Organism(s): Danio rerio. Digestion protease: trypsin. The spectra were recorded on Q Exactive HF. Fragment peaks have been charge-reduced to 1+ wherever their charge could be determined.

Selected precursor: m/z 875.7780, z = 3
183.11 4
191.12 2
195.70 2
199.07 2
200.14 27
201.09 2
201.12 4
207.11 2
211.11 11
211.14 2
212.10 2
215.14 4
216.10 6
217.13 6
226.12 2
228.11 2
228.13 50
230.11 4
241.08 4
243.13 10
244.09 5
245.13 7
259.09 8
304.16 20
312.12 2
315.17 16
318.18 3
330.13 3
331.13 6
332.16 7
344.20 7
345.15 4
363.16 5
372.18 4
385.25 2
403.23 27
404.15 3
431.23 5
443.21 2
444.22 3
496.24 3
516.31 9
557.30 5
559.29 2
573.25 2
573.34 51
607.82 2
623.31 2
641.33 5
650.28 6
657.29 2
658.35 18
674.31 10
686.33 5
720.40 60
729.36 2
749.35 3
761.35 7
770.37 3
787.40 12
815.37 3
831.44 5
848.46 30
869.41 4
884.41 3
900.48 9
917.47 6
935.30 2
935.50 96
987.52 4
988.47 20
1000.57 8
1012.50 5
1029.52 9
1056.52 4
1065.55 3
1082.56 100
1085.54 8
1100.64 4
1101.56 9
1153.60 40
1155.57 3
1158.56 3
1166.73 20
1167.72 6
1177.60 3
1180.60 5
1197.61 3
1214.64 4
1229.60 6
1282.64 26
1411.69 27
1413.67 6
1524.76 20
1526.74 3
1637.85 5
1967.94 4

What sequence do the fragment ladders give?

Charge 3+ and m/z 875.7780 put the neutral mass of the precursor at 2624.312 Da.

Start at 19.018 (water plus a proton) and follow the y series from the C-terminus:
y2 304.16: +285.14 = a gap (could be E + R, or V + W, in either order)
y3 403.23: +99.07 = V
y4 516.31: +113.08 = L/I
y5 573.34: +57.03 = G
y6 720.40: +147.06 = F
y7 848.46: +128.06 = Q
y8 935.50: +87.04 = S
y9 1082.56: +147.06 = F
y10 1153.60: +71.04 = A
y11 1282.64: +129.04 = E
y12 1411.69: +129.05 = E
y13 1524.76: +113.07 = L/I
y14 1637.85: +113.09 = L/I
From the final y ion to the full peptide (MH+): 987.47 = an unassigned stretch

The b-ion series, read from the N-terminus, with a start of 1.007 (one proton):
b2 228.13: +227.12 = a gap (could be A + R, or L/I + N, or Q + V, in either order)
b3 315.17: +87.04 = S
b5 559.29: +244.12 = a gap (could be F + P, or L/I + M, in either order)
b6 658.35: +99.06 = V
b? 988.47: +330.12 = an unassigned stretch
b? 1101.56: +113.09 = L/I
b? 1214.64: +113.08 = L/I

Partial sequence: [227.12 Da]S[244.12 Da]V[330.12 Da]LLEEAFSQFGLV[285.14 Da]. I and L are not distinguished.

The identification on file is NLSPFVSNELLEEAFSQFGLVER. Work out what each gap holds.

227.12 Da is NL, whose residues add up to 227.127.
244.12 Da is PF, whose residues add up to 244.121.
330.12 Da is SNE, whose residues add up to 330.118.
285.14 Da is ER, whose residues add up to 285.144.
The whole peptide comes to 2624.312 Da, against 2624.312 measured.

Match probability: 0.99
Peak assignments:
183.11	LS-18 internal
200.14	a2
201.09	EA internal
201.12	LS internal
211.11	b2-17
215.14	EL-28 internal
216.10	SQ internal
217.13	PF-28 internal
228.13	b2
241.08	EE-18 internal
243.13	EL internal
244.09	NE internal
245.13	PF internal
259.09	EE internal
304.16	y2
312.12	EEA-18 internal
315.17	b3
318.18	FGL internal
330.13	EEA internal
331.13	SNE internal
332.16	SPF internal
344.20	PFV internal
345.15	FSQ-18 internal
363.16	FSQ internal
372.18	LEE internal
403.23	y3
431.23	SPFV internal
443.21	LEEA internal
516.31	y4
559.29	b5
573.34	y5
641.33	b6-17
658.35	b6
674.31	PFVSNE internal
720.40	y6
831.44	y7-17
848.46	y7
935.50	y8
988.47	b9
1065.55	y9-17
1082.56	y9
1101.56	b10
1153.60	y10
1197.61	b11-17
1214.64	b11
1282.64	y11
1411.69	y12
1524.76	y13
1526.74	b14-17
1637.85	y14